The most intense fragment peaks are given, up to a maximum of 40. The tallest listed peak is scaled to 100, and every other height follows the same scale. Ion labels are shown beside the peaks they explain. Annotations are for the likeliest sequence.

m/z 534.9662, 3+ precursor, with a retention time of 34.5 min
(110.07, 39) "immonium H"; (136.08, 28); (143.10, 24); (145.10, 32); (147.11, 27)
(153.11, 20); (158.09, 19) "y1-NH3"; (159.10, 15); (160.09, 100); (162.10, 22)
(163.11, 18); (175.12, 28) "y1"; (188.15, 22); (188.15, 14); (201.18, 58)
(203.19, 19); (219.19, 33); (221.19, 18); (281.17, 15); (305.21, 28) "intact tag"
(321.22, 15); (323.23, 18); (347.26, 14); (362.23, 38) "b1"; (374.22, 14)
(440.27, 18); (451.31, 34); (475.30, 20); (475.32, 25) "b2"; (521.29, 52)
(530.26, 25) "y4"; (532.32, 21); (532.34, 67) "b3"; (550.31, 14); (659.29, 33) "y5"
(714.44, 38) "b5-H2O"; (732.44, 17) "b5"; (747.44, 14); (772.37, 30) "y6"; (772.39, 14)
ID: [+304.2054]-GLGISVLEMSHR
Confidence in the match: 0.99
PTMs: an iTRAQ 8-plex tag on the N-terminus
Theoretical neutral mass: 1601.8866 Da
Explained intensity: 35%
Bonds covered: 8 of 11
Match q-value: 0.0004
Protein match: Phosphoserine aminotransferase (Psat1, Q99K85)
Organism: Mus musculus

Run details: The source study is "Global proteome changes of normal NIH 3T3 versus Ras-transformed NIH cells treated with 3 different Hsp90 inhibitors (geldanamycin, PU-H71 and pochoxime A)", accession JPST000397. The sample was sourced from Mus musculus. Experimental condition: material: cultured fibroblast cells; time: 24 h treatment; medium: DMEM with 10% fetal bovine serum; mixed in run: normal NIH-3T3 and Ras-transformed NIH-3T3 cells treated with vehicle (DMSO), geldanamycin, PU-H71 or pochoxime A. Proteolysis was carried out with trypsin. Data acquired on TripleTOF 5600.